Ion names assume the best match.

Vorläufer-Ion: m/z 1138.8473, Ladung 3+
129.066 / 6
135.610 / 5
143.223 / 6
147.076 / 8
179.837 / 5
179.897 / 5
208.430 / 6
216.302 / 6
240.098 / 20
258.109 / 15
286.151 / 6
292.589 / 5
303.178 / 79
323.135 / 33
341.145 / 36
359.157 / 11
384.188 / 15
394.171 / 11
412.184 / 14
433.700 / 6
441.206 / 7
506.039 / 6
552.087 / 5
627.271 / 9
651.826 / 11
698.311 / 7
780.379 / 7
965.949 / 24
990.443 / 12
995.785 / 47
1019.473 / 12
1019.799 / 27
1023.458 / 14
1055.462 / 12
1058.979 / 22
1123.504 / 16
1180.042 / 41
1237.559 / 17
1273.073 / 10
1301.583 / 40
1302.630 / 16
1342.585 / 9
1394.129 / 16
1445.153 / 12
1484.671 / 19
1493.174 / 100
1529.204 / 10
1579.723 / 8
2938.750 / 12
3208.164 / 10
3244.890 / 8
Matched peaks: {"y2": 303.18, "y11": 1302.63, "y11^2": 651.83, "y14^2": 780.38, "y18^2": 965.95, "y19^2": 1023.46, "y20^2": 1058.98, "y21^2": 1123.50, "y22^2": 1180.04, "y23^2": 1237.56, "y24^2": 1273.07, "y25^2": 1301.58, "y27^2": 1394.13, "y29^2": 1493.17, "y30^3": 1019.47, "b2": 258.11, "b3": 359.16, "b15": 1484.67, "y2-NH3": 286.15, "b2-H2O": 240.10, "b3-H2O": 341.15, "b4-H2O": 412.18, "int GA": 129.07, "int PTGQ": 384.19, "int PTGQG": 441.21, "y30^3+i": 1019.80}
Putative peptide: EQTAPTGQGADIEADQGGEAADSQREEAIADQR, fairly confident, 90%
Chemical formula: C135H216N44O60
Calculated mass: 3413.5203 Da
Mass error: -0.1 ppm
Matched intensity: 69%
Backbone bonds with an ion: 15 of 32
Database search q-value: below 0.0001
Protein's organism: Homo sapiens
Order not fixed by the main ion series: E1-Q2, P5-T6, G7-Q8, Q16-E19, A20-D22, S23-D31, Q32-R33

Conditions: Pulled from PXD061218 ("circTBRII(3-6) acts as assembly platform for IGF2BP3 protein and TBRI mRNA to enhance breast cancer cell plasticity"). This one is from Homo sapiens. Cleaved with trypsin. Fragmentation by HCD; spectra measured on Orbitrap Exploris 480.